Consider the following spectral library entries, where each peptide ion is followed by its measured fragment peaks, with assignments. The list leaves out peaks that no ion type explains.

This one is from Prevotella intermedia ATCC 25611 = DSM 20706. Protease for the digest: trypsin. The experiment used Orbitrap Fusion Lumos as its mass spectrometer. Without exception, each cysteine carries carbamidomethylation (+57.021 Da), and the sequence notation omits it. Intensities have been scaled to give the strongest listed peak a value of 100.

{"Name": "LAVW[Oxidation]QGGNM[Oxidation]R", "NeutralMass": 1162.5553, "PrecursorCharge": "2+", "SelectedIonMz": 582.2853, "data": [[86.096, 26, "immonium L/I"], [157.133, 31, "a2"], [175.119, 33, "y1"], [185.128, 100, "b2"], [284.197, 10, "b3"], [331.139, 13, "y6-NH3^2+"], [429.219, 10, "y4-CH4SO"], [440.688, 7, "y7^2+"], [486.241, 43, "y5-CH4SO"], [493.218, 8, "y4"], [550.240, 65, "y5"], [614.299, 51, "y6-CH4SO"], [661.272, 12, "y6-NH3"], [678.297, 67, "y6"], [816.372, 56, "y7-CH4SO"], [880.370, 52, "y7"], [915.440, 23, "y8-CH4SO"], [979.439, 11, "y8"], [986.481, 7, "y9-CH4SO"], [1050.473, 7, "y9"]]}
Conf.: highly likely, 90%

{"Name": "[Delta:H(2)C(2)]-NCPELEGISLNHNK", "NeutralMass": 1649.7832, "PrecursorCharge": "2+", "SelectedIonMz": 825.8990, "data": [[110.071, 19, "immonium H"], [129.102, 13, "y1-H2O"], [130.086, 7, "y1-NH3"], [133.043, 29, "immonium C(cam)"], [141.066, 11, "b1"], [147.112, 10, "y1"], [199.107, 9, "int. PE-CO"], [227.102, 25, "int. PE"], [252.109, 16, "int. NH"], [261.156, 12, "y2"], [273.101, 69, "a2"], [301.096, 62, "b2"], [340.187, 18, "int. PEL"], [398.215, 21, "y3"], [469.230, 17, "int. PELE"], [495.230, 12, "y4-NH3"], [510.167, 10, "b4-NH3"], [512.257, 15, "y4"], [527.191, 17, "b4"], [625.339, 10, "y5"], [675.855, 25, "y12^2+"], [695.351, 8, "y6-NH3"], [712.373, 35, "y6"], [865.453, 7, "y8-NH3"], [882.479, 40, "y8"], [993.508, 10, "y9-H2O"], [994.491, 10, "y9-NH3"], [1011.519, 28, "y9"], [1107.579, 6, "y10-NH3"], [1124.606, 35, "y10"], [1253.643, 7, "y11"], [1333.677, 27, "y12-NH3"], [1350.700, 100, "y12"]]}
Conf.: highly likely, 90%

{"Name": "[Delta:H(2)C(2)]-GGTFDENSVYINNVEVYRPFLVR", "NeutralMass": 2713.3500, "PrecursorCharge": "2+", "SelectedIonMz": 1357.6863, "data": [[120.080, 6, "immonium F"], [175.119, 47, "y1"], [242.114, 15, "b3"], [274.188, 5, "y2"], [371.171, 8, "b4-H2O"], [486.199, 8, "b5-H2O"], [504.210, 34, "b5"], [614.368, 5, "y5-NH3"], [631.394, 43, "y5"], [633.252, 24, "b6"], [696.391, 6, "y11^2+"], [729.282, 5, "b7-H2O"], [744.903, 8, "y12-NH3^2+"], [747.297, 17, "b7"], [770.463, 6, "y6-NH3"], [816.318, 25, "b8-H2O"], [834.328, 27, "b8"], [891.486, 8, "y14^2+"], [891.990, 10, "y14^2+ iso1"], [915.384, 17, "b9-H2O"], [933.535, 13, "y7-NH3"], [941.023, 9, "y15^2+"], [950.560, 8, "y7"], [984.542, 9, "y16^2+"], [1032.599, 13, "y8-NH3"], [1033.049, 12, "y17-NH3^2+"], [1041.562, 35, "y17^2+"], [1049.625, 16, "y8"], [1096.469, 5, "b10"], [1097.081, 9, "y18-H2O^2+"], [1097.576, 19, "y18-NH3^2+"], [1106.082, 100, "y18^2+"], [1155.087, 6, "y19-NH3^2+"], [1161.643, 17, "y9-NH3"], [1163.601, 6, "y19^2+"], [1260.703, 5, "y10-NH3"], [1307.655, 8, "y22-NH3^2+"], [1316.165, 31, "y22^2+"], [1316.667, 57, "y22^2+ iso1"], [1348.677, 23, "p-H2O^2+"], [1349.174, 70, "p-NH3^2+"], [1374.750, 11, "y11-NH3"], [1488.798, 28, "y12-NH3"], [1505.825, 9, "y12"], [1601.878, 17, "y13-NH3"], [1764.945, 22, "y14-NH3"], [1781.967, 10, "y14"]]}
Conf.: highly likely, 90%